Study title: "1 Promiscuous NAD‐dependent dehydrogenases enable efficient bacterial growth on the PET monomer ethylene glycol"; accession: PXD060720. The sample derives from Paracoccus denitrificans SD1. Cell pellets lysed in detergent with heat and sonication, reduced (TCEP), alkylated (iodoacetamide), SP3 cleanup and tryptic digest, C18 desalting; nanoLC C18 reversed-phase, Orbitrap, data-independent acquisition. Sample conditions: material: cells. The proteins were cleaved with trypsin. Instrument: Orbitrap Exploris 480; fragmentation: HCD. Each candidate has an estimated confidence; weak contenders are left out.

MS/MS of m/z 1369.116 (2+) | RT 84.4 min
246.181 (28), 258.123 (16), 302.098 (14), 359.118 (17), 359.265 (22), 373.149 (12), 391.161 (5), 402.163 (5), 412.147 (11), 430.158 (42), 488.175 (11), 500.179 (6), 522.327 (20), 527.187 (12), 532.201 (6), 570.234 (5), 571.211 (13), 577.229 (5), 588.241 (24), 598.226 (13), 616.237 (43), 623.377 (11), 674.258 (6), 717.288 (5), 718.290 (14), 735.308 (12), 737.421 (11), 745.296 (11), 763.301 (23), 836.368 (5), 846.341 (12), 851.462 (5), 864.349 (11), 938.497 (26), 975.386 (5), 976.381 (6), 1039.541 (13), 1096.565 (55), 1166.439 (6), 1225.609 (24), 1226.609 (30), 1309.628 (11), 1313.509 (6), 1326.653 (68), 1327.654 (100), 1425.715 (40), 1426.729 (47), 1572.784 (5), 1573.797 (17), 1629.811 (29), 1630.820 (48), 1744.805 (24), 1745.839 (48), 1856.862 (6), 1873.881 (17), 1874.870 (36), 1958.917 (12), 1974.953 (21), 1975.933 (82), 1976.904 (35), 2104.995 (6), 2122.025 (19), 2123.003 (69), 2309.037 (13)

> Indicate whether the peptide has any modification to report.
None to report.

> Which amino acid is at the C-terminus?
Lysine (K)

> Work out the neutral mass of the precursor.
Using (m/z − 1.00728) × 2, the mass is 2736.217 Da.

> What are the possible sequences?
GADDAWFTEDGFVTEGTSNNTYIVK (99%)

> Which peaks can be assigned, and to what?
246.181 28 y2
258.123 16 int AW
302.098 14 int ADD
359.118 17 b4
359.265 22 y3
373.149 12 int DAW
391.161 5 ?
402.163 5 a5
412.147 11 b5-H2O
430.158 42 b5
488.175 11 int DDAW
500.179 6 ?
522.327 20 y4
527.187 12 ?
532.201 6 ?
570.234 5 ?
571.211 13 ?
577.229 5 ?
588.241 24 a6
598.226 13 b6-H2O
616.237 43 b6
623.377 11 y5
674.258 6 ?
717.288 5 ?
718.290 14 ?
735.308 12 a7
737.421 11 y6
745.296 11 b7-H2O
763.301 23 b7
836.368 5 ?
846.341 12 b8-H2O
851.462 5 y7
864.349 11 b8
938.497 26 y8
975.386 5 b9-H2O
976.381 6 b9-H2O 13C
1039.541 13 y9
1096.565 55 y10
1166.439 6 ?
1225.609 24 y11
1226.609 30 y11 13C
1309.628 11 y12-NH3
1313.509 6 ?
1326.653 68 y12
1327.654 100 y12 13C
1425.715 40 y13
1426.729 47 y13 13C
1572.784 5 y14
1573.797 17 ?
1629.811 29 y15
1630.820 48 y15 13C
1744.805 24 ?
1745.839 48 ?
1856.862 6 y17-NH3
1873.881 17 y17
1874.870 36 y17 13C
1958.917 12 ?
1974.953 21 y18
1975.933 82 ?
1976.904 35 ?
2104.995 6 y19-NH3
2122.025 19 y19
2123.003 69 ?
2309.037 13 ?

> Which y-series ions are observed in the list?
y2, y3, y4, y5, y6, y7, y8, y9, y10, y11, y12, y13, y14, y15, y17, y18 and y19.

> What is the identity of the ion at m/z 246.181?
Ion y2 is the peak at m/z 246.181: the last 2 residues (VK), charge 1+.